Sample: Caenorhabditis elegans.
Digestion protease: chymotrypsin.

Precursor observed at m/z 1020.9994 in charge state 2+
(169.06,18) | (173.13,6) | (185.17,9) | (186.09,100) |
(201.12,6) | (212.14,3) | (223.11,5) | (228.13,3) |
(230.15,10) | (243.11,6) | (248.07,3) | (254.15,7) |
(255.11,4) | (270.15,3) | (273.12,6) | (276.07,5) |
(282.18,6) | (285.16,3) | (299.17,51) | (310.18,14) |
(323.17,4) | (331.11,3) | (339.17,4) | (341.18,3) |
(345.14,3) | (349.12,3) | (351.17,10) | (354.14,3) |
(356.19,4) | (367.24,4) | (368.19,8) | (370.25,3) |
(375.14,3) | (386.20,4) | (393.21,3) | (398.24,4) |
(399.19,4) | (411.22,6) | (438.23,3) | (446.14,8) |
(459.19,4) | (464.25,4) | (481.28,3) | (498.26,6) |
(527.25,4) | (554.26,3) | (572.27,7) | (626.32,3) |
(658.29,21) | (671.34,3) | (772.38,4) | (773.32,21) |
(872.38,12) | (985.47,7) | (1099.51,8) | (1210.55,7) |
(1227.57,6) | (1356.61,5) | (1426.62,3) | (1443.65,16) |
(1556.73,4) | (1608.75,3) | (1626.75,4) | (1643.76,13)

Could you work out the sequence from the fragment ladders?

The precursor at m/z 1020.9994, charge 2+, has a neutral mass of 2039.984 Da.

Reading from the C-terminal end, the y series starts at water plus a proton (19.018):
y2 310.18: +291.16 = a gap consistent with K + Y
y3 411.22: +101.04 = T
y4 498.26: +87.04 = S
y5 658.29: +160.03 = C(+57.02)
y6 773.32: +115.03 = D
y7 872.38: +99.06 = V
y8 985.47: +113.09 = L/I
y9 1099.51: +114.04 = N
y10 1227.57: +128.06 = Q
y11 1356.61: +129.04 = E
y12 1443.65: +87.04 = S
y13 1556.73: +113.08 = L/I
y14 1643.76: +87.03 = S
From the final y ion to the full peptide (MH+): 397.23 = a stretch that the mass alone does not identify

b series | from N-terminus | start H+ (1.007):
b2 186.09: +185.08 = a gap consistent with A + N, or G + Q
b3 299.17: +113.08 = L/I
b4 398.24: +99.07 = V

Partial sequence: [185.08]LVSLSEQNLVDC[Carbamidomethyl]ST[291.16]. L = Leu or Ile.

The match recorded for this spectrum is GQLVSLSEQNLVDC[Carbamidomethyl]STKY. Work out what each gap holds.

- GQ: calculated 185.080, observed 185.08
- KY: calculated 291.158, observed 291.16
Calculated mass 2039.983 Da; observed 2039.984 Da.

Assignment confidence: 99%
Marked peaks: b2-NH3 at 169.06, internal SL-CO at 173.13, b2 at 186.09, internal SL at 201.12, internal TK-H2O at 212.14, internal NL at 228.13, internal TK at 230.15, internal QN at 243.11, internal C[Carbamidomethyl]S at 248.07, internal DC[Carbamidomethyl] at 276.07, b3 at 299.17, y2 at 310.18, internal C[Carbamidomethyl]ST-H2O at 331.11, internal SEQ at 345.14, internal C[Carbamidomethyl]ST at 349.12, internal QNL at 356.19, a4 at 370.25, internal VDC[Carbamidomethyl] at 375.14, y3-H2O at 393.21, b4 at 398.24, y3 at 411.22, internal SEQN at 459.19, y4 at 498.26, y5 at 658.29, y6 at 773.32, y7 at 872.38, y8 at 985.47, y9 at 1099.51, y10-NH3 at 1210.55, y10 at 1227.57, y11 at 1356.61, y12-NH3 at 1426.62, y12 at 1443.65, y13 at 1556.73, y14-NH3 at 1626.75, y14 at 1643.76